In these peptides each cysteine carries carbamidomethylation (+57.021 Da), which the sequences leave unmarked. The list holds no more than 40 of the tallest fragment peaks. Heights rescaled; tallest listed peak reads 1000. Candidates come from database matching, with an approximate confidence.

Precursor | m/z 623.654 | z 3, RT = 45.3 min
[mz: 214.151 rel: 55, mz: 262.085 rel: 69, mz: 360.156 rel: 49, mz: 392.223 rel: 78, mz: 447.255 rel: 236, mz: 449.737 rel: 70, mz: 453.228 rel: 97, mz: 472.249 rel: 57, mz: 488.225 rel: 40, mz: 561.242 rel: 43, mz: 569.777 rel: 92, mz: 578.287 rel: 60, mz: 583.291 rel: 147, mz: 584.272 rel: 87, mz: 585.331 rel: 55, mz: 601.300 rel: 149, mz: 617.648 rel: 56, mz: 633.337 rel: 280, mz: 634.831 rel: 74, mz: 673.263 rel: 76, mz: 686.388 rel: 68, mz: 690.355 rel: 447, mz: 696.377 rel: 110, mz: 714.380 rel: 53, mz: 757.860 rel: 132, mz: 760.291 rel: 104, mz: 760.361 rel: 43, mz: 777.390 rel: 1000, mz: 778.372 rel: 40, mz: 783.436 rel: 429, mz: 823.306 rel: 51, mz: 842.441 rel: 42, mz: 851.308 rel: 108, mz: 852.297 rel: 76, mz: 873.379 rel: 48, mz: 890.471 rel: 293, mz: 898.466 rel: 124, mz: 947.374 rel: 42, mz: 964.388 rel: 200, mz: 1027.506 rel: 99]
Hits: {"QIIDMLQEDPTLTHSK": 0.99}
PTMs: none | Elemental formula: C80H133N21O28S | Calculated mass: 1867.9350 Da | Matched intensity: 41% | Bond coverage: 9 of 15 | From protein: HTH asnC-type domain-containing protein (NEF87_001334, A0ABY6HR49) | Position in protein: 13-28 | Species: Candidatus Lokiarchaeum | Residues whose order the peaks leave open: Q1-I3, D4-M5, T13-K16
Annotation:
ion	m/z
a2	214.151
int. IDM	360.156
y7++	392.223
y8++	449.737
b4-NH3	453.228
y4	472.249
y10-NH3++	569.777
y10++	578.287
b5-H2O	583.291
b5-NH3	584.272
y5	585.331
b5	601.300
p-H2O+++	617.648
y11++	634.831
y6	686.388
b6-H2O	696.377
b6	714.380
y13++	757.860
y7	783.436
b7	842.441
y8	898.466
y9	1027.506

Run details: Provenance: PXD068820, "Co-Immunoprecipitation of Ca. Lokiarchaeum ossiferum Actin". The sample comes from Candidatus Lokiarchaeum ossiferum. Digestion enzyme: trypsin. The mass spectrometer used for acquisition was timsTOF HT.